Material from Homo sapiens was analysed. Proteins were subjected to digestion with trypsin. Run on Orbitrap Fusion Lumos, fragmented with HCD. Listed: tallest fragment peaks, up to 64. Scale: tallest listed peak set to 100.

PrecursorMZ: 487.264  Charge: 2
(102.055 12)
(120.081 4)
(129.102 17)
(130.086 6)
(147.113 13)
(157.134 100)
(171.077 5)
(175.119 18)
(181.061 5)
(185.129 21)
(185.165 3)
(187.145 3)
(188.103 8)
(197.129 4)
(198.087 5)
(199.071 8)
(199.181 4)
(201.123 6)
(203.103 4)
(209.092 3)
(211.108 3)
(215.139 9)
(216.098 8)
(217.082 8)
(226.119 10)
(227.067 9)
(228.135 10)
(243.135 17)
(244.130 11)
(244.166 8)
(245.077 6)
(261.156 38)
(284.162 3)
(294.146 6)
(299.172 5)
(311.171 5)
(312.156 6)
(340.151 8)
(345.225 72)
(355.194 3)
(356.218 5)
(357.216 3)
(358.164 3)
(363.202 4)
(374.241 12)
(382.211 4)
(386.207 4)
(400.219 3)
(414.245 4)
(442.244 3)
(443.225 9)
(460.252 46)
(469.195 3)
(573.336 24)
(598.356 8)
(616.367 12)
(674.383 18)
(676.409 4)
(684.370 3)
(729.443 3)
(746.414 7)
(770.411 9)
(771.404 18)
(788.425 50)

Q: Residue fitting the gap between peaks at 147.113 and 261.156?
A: A residue mass of 114.043, that of asparagine (N), matches the observed gap of 114.043.

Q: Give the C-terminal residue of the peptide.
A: Lysine (K)

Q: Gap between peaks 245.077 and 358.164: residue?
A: The spacing of 113.087 matches leucine or isoleucine (L/I), whose residue mass is 113.084.

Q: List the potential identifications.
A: EDLELINK 99%

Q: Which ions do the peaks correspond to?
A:
102.06 a1
129.10 y1-H2O
130.09 y1-NH3
147.11 y1
217.08 a2
227.07 b2-H2O
244.13 y2-NH3
244.17 y4++
245.08 b2
261.16 y2
340.15 b3-H2O
356.22 internal-LEL
357.22 y3-NH3
358.16 b3
374.24 y3
469.20 b4-H2O
598.36 y5-H2O
616.37 y5

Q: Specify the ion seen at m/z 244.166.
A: m/z 244.166 is assigned as y4++, that is, the last 4 residues (LINK), charge 2+.

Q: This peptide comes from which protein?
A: Mevalonate kinase (MVK, Q03426), residues 180 to 187.

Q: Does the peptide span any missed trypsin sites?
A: The peptide contains none.